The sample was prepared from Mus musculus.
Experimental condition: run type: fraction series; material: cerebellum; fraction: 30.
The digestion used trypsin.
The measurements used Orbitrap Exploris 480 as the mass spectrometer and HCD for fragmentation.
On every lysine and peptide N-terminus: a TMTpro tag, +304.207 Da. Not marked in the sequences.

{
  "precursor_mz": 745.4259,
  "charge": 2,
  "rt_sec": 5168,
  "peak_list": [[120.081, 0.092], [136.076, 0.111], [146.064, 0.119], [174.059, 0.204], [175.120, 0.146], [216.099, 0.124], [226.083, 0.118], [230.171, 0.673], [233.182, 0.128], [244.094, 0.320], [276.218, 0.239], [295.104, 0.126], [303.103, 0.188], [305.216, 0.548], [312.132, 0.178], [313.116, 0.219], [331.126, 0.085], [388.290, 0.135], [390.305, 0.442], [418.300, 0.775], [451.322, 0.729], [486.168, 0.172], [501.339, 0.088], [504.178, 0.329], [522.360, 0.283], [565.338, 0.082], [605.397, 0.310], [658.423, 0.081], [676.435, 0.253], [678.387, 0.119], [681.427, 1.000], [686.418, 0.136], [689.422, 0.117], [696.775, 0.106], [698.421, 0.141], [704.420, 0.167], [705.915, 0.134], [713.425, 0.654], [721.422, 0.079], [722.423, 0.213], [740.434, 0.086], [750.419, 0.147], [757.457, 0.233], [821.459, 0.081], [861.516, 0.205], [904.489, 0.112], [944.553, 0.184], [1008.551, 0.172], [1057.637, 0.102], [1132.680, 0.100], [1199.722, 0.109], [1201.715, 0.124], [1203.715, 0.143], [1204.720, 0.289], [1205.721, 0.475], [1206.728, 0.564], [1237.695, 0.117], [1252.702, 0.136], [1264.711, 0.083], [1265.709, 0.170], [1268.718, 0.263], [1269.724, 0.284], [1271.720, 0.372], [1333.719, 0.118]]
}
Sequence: LM[+15.9949]GQAM[+15.9949]AK (confidence 99%)
PTMs: oxidation on M2 and oxidation on M6
Chemical formula: C51[13C]14H114N12[15N]4O18S2
Precursor error: +5.6 ppm
Cleavages seen: 6 of 7
From protein: Nitric oxide synthase 1 (Nos1, Q9Z0J4)
Protein positions: 744-751
Residues the ladder does not order: G3-Q4
Ions assigned: 418.30 b1; 451.32 y1; 713.43 precursor-CH4SO^2; 305.22 whole tag; 390.31 a1; 605.40 y3-CH4SO; 522.36 y2; 676.44 y4-CH4SO; 757.46 b5-CH4SO; 722.42 y4-H2O; 861.52 y6-CH4SO; 1008.55 y7-CH4SO; 750.42 b4; 686.42 b4-CH4SO; 904.49 b6-CH4SO; 501.34 b2-CH4SO; 740.43 y4; 565.34 b2; 821.46 b5